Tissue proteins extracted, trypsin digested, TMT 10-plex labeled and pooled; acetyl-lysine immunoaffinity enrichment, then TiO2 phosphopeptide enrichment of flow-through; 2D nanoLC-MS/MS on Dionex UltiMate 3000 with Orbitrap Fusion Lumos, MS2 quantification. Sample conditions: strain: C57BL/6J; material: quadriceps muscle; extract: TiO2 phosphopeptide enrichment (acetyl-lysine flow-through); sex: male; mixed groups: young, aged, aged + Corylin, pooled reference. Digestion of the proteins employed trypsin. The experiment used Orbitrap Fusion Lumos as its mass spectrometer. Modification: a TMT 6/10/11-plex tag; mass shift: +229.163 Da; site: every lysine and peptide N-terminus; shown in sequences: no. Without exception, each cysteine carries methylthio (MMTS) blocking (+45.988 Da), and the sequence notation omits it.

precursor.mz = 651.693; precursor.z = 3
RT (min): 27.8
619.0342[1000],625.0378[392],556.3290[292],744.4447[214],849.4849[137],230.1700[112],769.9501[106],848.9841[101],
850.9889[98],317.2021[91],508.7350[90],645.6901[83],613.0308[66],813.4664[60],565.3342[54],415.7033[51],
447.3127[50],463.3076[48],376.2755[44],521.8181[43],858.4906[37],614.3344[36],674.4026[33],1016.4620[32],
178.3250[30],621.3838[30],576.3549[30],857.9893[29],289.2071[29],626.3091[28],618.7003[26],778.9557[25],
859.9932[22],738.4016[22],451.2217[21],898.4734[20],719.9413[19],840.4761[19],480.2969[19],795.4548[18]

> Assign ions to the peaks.
mz,ion
376.2755,y1 +K
447.3127,y2 +A
576.3549,y3 +E
744.4447,y5 +PA
317.2021,b1 +S
614.3344,b4 +PAE
521.8181,b6^2 +AK
813.4664,y6-H3PO4
621.3838,y8-H3PO4^2
769.9501,y11-H3PO4^2
556.3290,b7-H3PO4^2
289.2071,a1
619.0342,parent-H3PO4^3
645.6901,parent-H2O^3
230.1700,intact tag

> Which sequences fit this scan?
1) SPAEAKS(+79.97)PAEAK: 99%

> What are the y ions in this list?
y1, y2, y3 and y5.

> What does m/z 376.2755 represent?
The m/z 376.2755 peak is y1, meaning the last residue (K), charge 1+.

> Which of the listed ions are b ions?
b1, b4 and b6.